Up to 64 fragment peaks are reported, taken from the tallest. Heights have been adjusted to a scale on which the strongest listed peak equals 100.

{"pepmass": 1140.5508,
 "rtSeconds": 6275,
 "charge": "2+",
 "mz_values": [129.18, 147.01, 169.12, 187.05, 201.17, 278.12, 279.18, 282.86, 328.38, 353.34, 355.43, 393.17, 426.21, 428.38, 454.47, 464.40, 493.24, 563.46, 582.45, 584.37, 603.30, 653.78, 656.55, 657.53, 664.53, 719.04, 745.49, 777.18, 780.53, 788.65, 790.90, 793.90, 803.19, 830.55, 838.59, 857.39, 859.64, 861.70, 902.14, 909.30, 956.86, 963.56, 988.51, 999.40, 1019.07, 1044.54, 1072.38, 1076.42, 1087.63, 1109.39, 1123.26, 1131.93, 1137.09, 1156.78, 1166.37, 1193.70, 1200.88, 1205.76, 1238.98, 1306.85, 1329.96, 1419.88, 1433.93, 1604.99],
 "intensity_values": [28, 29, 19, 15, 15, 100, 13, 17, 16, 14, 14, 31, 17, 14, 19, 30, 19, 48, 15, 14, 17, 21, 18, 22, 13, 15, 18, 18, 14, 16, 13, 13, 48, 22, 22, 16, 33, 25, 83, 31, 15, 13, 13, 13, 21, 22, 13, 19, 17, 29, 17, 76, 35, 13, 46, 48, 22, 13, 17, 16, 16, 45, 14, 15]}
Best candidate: SFQDWEREDLIANLVADMK
Chance of being right: 99%
Mods: none
Chemical formula: C100H154N26O33S
Share of listed intensity explained: 45%
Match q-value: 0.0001
From protein: Catalase (katA, A0A1S1NVM4)
Taxon: Methylorubrum extorquens
Assigned peaks:
278.12,y2
902.14,y15++
1131.93,precursor-H2O++
1193.70,b9
563.46,y5
803.19,b13++
1419.88,b11
859.64,b14++
909.30,b15++
393.17,y3
464.40,y4
129.18,y1-H2O
861.70,y8
1087.63,y10
1306.85,b10
1604.99,b13
664.53,b5

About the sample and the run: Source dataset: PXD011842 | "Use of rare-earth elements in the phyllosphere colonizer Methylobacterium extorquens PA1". The origin of the sample is Methylorubrum extorquens PA1. Recorded for this sample: strain: PA1; material: bacterial cells. Peptides were generated by digestion with trypsin. Recorded with HCD fragmentation (instrument: Orbitrap Fusion). Fragment masses are of low resolution, good to about 0.5 m/z.